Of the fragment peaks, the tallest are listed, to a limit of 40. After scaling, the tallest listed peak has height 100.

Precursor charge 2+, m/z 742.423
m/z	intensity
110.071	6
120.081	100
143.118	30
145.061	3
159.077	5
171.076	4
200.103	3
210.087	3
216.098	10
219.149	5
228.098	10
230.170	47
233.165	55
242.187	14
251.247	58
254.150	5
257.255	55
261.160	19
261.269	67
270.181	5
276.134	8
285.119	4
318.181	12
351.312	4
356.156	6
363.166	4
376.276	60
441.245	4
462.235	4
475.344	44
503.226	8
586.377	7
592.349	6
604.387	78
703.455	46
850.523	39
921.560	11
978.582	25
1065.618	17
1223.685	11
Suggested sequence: FLGTSGAFVEVK(+229.16)
Estimated probability: 99%
Other contenders: none close
Modified residues: a TMT 6/10/11-plex tag on K12 | Backbone bonds with an ion: 10 of 11 | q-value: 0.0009 | Protein match: Dolichyl-diphosphooligosaccharide--protein glycosyltransferase subunit 2 (MGAL_10B046486, A0A8B6DX16) | Protein positions: 358-369 | Organism: Mytilus galloprovincialis | Measured neutral mass: 1482.831 Da | Residues whose order the peaks leave open: F1-L2
Annotation:
y1: 376.28
y2: 475.34
y3: 604.39
y4: 703.46
y5: 850.52
y6: 921.56
y7: 978.58
y8: 1065.62
y10: 1223.69
b2: 261.16
b3: 318.18
y3-H2O: 586.38
a2: 233.17
internal SG: 145.06
internal GT: 159.08
internal SGA: 216.10
internal GAF: 276.13
internal SGAF: 363.17
imm(F): 120.08
cleaved tag: 230.17

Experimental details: The sample material stems from Mytilus galloprovincialis. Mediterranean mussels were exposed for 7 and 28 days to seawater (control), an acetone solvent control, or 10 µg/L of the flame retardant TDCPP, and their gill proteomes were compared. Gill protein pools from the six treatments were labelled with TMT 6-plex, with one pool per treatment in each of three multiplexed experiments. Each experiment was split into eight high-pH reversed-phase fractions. Protease used: trypsin. Recorded on LTQ Orbitrap Elite.